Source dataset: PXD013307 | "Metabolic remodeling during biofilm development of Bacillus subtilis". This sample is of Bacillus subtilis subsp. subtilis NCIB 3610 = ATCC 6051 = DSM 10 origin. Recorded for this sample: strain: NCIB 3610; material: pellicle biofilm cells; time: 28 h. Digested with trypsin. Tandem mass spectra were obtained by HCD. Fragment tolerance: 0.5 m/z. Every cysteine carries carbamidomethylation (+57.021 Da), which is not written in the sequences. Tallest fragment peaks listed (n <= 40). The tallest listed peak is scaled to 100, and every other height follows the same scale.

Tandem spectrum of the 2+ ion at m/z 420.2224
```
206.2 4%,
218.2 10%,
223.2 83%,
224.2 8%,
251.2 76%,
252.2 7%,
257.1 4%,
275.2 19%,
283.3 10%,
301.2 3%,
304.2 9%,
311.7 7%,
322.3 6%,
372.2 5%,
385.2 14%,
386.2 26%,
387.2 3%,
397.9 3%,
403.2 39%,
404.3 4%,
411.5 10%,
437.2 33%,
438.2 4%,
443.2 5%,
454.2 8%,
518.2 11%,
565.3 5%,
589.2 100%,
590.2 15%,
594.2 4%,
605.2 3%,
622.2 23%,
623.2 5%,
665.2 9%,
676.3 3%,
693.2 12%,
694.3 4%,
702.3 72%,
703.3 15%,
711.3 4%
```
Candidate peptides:
#1 HLADQGAK (0.99)
Molecular formula: C35H58N12O12 | Calculated monoisotopic mass: 838.4297 Da | Precursor error: +0.6 ppm | Matched intensity: 88% | Cleavages seen: 7 of 7 | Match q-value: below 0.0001 | Organism: Bacillus subtilis | Precursor neutral mass: 838.430 Da | Order not fixed by the main ion series: none
Annotated peaks: 218.2 y(2), 223.2 a(2), 251.2 b(2), 257.1 y(3)-H2O, 275.2 y(3), 283.3 b(5)²⁺, 304.2 b(3)-H2O, 322.3 b(3), 386.2 y(4)-NH3, 387.2 y(4)-NH3 M+1, 403.2 y(4), 404.3 y(4) M+1, 411.5 prec-H2O²⁺, 437.2 b(4), 438.2 b(4) M+1, 518.2 y(5), 565.3 b(5), 589.2 y(6), 590.2 y(6) M+1, 605.2 b(6)-NH3, 622.2 b(6), 623.2 b(6) M+1, 676.3 b(7)-NH3, 693.2 b(7), 694.3 b(7) M+1, 702.3 y(7), 703.3 y(7) M+1